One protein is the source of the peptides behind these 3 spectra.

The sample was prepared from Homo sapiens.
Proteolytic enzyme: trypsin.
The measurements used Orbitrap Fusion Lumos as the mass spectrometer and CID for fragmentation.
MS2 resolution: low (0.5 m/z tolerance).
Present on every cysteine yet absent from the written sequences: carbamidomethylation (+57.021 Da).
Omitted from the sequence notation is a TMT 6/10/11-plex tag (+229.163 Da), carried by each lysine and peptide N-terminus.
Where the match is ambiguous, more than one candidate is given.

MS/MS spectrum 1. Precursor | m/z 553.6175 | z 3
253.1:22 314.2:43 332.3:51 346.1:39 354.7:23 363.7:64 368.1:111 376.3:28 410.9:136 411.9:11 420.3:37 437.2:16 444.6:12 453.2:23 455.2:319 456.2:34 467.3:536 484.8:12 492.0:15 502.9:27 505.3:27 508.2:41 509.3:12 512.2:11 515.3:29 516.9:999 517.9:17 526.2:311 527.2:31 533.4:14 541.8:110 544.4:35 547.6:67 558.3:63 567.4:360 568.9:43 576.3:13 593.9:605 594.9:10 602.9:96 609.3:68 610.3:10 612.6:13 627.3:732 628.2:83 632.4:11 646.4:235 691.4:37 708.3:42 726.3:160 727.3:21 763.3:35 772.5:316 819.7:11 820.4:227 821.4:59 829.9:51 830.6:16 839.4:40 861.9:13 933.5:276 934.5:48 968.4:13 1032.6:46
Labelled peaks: {"b6^2": 516.9, "y6": 627.3, "b8-H2O^2": 593.9, "b5^2": 467.3, "b7^2": 567.4, "y4": 455.2, "b11^2": 772.5, "y5": 526.2, "b5": 933.5, "b9^2": 646.4, "b4": 820.4, "y7": 726.3, "b4^2": 410.9, "y3": 368.1, "b8^2": 602.9, "y6 13C": 628.2, "y6-H2O": 609.3, "y7^2": 363.7, "b5 13C": 934.5, "b6": 1032.6, "y6^2": 314.2, "y7-H2O": 708.3, "y5-H2O": 508.2, "y8": 839.4, "y8^2": 420.3, "b3": 691.4, "b2": 544.4, "y4 13C": 456.2, "y7-H2O^2": 354.7, "y2": 253.1, "y7 13C": 727.3, "y9": 968.4, "y5-H2O 13C": 509.3, "y6-H2O 13C": 610.3}
Peptide: QWFELVTASDHP
Certainty: firm
Other possibilities: none found

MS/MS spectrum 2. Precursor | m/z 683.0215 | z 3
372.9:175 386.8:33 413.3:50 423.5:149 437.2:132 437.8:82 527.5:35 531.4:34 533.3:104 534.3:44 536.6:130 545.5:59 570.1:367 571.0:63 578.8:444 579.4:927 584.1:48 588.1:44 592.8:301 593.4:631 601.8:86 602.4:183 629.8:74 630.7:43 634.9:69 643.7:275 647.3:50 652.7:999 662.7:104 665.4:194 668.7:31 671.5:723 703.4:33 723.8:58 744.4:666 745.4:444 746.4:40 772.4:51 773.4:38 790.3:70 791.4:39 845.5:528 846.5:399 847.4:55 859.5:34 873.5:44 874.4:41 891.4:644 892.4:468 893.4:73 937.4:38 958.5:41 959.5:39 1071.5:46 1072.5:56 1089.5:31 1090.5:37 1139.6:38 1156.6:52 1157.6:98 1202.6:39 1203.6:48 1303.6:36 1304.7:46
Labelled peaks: {"b11^2": 652.7, "y6": 744.4, "b7": 891.4, "y7": 845.5, "b7 13C": 892.4, "y10^2": 578.8, "b10-H2O^2": 592.8, "b11-H2O^2": 643.7, "y6^2": 372.9, "y7^2": 423.5, "b9-H2O^2": 536.6, "y4": 533.3, "b10^2": 601.8, "b6": 790.3, "b9^2": 545.5, "y10": 1156.6, "b6-H2O": 772.4, "y5": 647.3, "b7-H2O": 873.5, "y4 13C": 534.3, "y8": 958.5, "b6 13C": 791.4, "b10": 1202.6, "b11": 1303.6, "b3": 531.4, "b5": 703.4, "b9": 1089.5}
Peptide: GMIDGSTPTITPNPNFR
Certainty: firm
Other possibilities: none found

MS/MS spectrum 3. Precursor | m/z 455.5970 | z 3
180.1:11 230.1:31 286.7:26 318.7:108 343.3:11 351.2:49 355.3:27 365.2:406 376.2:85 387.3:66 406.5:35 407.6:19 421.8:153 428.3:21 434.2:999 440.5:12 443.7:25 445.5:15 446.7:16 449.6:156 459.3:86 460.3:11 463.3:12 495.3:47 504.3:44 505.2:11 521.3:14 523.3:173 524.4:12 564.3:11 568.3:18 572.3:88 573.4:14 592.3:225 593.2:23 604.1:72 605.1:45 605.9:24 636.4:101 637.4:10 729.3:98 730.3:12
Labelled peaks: {"b2": 434.2, "b5^2": 365.2, "b4": 592.3, "y2": 523.3, "parent-H2O^3": 449.6, "b6^2": 421.8, "y3^2": 318.7, "y3": 636.4, "b5": 729.3, "y1": 376.2, "y4^2": 387.3, "b7^2": 495.3, "b4 13C": 593.2, "y2 13C": 524.4, "b5 13C": 730.3, "y3 13C": 637.4}
Peptide: GFSAHLM[+15.9949]K
Certainty: firm
Other possibilities: none found

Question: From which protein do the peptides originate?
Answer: Midasin (MDN1, Q9NU22).